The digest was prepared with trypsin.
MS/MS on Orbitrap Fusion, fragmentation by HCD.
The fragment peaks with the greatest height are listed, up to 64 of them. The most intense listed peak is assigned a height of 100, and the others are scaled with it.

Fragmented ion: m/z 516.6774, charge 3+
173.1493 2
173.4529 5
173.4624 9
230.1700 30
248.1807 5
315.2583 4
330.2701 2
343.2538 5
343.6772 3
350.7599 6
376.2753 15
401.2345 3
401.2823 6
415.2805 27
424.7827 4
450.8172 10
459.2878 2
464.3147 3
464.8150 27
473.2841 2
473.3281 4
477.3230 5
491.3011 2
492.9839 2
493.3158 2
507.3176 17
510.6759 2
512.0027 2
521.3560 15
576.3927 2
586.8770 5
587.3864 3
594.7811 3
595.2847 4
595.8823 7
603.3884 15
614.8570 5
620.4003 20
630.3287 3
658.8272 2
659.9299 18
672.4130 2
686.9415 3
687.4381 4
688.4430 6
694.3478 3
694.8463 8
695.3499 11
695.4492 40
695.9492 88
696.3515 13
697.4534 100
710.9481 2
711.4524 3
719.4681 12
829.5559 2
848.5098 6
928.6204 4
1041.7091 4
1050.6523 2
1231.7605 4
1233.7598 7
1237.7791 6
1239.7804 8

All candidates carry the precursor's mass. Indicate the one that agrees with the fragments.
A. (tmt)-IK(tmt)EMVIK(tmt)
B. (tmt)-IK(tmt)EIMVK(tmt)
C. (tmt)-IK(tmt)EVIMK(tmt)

It is C, (tmt)-IK(tmt)EVIMK(tmt). The matched b and y ions number 9 for A, 9 for B and 15 for C.

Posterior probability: 99%
Peak labels:
| m/z | ion |
|---|---|
| 376.2753 | y(1) |
| 507.3176 | y(2) |
| 620.4003 | y(3) |
| 719.4681 | y(4) |
| 848.5098 | y(5) |
| 603.3884 | y(6)++ |
| 343.2538 | b(1) |
| 350.7599 | b(2)++ |
| 829.5559 | b(3) |
| 415.2805 | b(3)++ |
| 928.6204 | b(4) |
| 464.8150 | b(4)++ |
| 1041.7091 | b(5) |
| 521.3560 | b(5)++ |
| 586.8770 | b(6)++ |
| 315.2583 | a(1) |
| 510.6759 | precursor-H2O+++ |
| 230.1700 | intact tag |